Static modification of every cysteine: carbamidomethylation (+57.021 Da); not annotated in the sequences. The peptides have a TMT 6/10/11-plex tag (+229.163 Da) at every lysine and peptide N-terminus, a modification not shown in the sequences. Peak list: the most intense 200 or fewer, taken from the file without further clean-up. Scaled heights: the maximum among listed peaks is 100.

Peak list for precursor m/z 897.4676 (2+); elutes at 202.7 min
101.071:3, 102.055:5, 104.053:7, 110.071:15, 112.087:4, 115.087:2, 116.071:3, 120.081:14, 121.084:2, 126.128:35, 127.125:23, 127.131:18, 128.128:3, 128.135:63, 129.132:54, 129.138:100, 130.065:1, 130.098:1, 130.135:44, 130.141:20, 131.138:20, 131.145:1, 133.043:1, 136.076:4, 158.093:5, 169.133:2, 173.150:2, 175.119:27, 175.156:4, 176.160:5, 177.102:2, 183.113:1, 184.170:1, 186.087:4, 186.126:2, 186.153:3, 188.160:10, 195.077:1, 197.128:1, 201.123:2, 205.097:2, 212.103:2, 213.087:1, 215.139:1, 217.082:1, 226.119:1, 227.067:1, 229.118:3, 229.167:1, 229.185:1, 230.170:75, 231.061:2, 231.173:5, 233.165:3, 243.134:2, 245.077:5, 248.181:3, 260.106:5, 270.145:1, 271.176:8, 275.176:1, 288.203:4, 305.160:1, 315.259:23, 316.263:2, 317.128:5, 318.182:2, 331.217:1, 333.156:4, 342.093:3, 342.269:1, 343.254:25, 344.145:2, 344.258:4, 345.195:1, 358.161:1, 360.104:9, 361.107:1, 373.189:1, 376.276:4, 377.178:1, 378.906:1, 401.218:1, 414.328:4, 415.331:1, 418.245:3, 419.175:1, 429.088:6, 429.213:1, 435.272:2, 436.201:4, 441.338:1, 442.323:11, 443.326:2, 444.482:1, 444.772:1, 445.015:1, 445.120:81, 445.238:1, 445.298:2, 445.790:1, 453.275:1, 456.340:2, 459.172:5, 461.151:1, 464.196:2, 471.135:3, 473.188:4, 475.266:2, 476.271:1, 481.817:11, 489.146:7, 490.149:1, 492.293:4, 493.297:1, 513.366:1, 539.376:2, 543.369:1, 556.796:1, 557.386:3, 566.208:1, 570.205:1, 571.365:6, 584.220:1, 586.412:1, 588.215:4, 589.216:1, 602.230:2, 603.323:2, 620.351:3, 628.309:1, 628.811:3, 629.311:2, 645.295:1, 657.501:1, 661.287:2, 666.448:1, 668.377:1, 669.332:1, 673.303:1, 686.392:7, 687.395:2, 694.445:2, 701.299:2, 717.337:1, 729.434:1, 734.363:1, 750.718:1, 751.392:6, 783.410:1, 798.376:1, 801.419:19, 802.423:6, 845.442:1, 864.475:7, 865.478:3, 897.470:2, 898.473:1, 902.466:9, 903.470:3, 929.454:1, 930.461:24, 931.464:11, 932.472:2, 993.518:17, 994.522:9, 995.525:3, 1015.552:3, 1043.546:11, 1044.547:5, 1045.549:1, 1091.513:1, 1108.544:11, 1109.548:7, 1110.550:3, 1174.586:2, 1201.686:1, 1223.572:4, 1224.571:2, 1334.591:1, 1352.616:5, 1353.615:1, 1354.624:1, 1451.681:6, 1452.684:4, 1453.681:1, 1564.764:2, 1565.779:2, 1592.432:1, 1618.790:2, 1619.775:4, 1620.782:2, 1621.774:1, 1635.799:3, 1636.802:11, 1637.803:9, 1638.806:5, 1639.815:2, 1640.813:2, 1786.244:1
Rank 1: LVEDDEIMQGFIR - confident, 99%
Modified residues: only the fixed ones; Precursor mass error: -1.4 ppm; Matched intensity: 75%; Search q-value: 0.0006; Source protein: Glycodelin (PAEP, P09466); Species: Homo sapiens; Observed mass: 1792.921 Da; Termini: one end was not made by the enzyme
Fragment ions:
101.07 → imm(Q)
102.06 → imm(E)
104.05 → imm(M)
112.09 → imm(R-NH3)
120.08 → imm(F)
121.08 → imm(F) 13C
126.13 → reporter ion
127.13 → reporter ion
127.13 → reporter ion
128.13 → reporter ion
128.14 → reporter ion
129.13 → reporter ion
129.14 → reporter ion
130.14 → reporter ion
130.14 → reporter ion
131.14 → reporter ion
131.15 → reporter ion
158.09 → y1-NH3
175.12 → y1
177.10 → int GF-CO
186.09 → int QG
201.12 → int VE-CO
205.10 → int GF
215.14 → int EI-CO
217.08 → int ED-CO
227.07 → int ED-H2O
229.12 → int VE
230.17 → tag ion
231.06 → int DD
231.17 → tag ion 13C
243.13 → int EI
245.08 → int ED
260.11 → int MQ
271.18 → y2-NH3
288.20 → y2
315.26 → a1
316.26 → a1 13C
317.13 → int MQG
318.18 → int GFI
333.16 → int QGF
342.09 → int EDD-H2O
343.25 → b1
344.15 → int VED
344.26 → b1 13C
358.16 → int DEI
360.10 → int EDD
361.11 → int EDD 13C
373.19 → int IMQ
414.33 → a2
415.33 → a2 13C
418.25 → y3-NH3
435.27 → y3
442.32 → b2
443.33 → b2 13C
459.17 → int VEDD
464.20 → int MQGF
473.19 → int DDEI
475.27 → y4-NH3
476.27 → y4-NH3 13C
489.15 → int EDDE
490.15 → int EDDE 13C
492.29 → y4
493.30 → y4 13C
543.37 → a3
571.37 → b3
603.32 → y5-NH3
620.35 → y5
668.38 → b4-H2O
686.39 → b4
687.40 → b4 13C
717.34 → y12-H2O²⁺
734.36 → y6-NH3
751.39 → y6
783.41 → b5-H2O
801.42 → b5
802.42 → b5 13C
864.48 → y7
865.48 → y7 13C
897.47 → prec²⁺
902.47 → a6
903.47 → a6 13C
930.46 → b6
931.46 → b6 13C
932.47 → b6 13C2
993.52 → y8
994.52 → y8 13C
995.53 → y8 13C2
1015.55 → a7
1043.55 → b7
1044.55 → b7 13C
1045.55 → b7 13C2
1091.51 → y9-NH3
1108.54 → y9
1109.55 → y9 13C
1110.55 → y9 13C2
1174.59 → b8
1223.57 → y10
1224.57 → y10 13C
1352.62 → y11
1353.62 → y11 13C
1354.62 → y11 13C2
1451.68 → y12
1452.68 → y12 13C
1453.68 → y12 13C2

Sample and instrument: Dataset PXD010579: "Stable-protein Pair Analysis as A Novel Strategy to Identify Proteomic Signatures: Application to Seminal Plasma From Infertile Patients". The material is from Homo sapiens. The sample: material: seminal plasma. Digestion: trypsin. The peptide ions were fragmented by HCD; the mass spectrometer was LTQ Orbitrap Velos.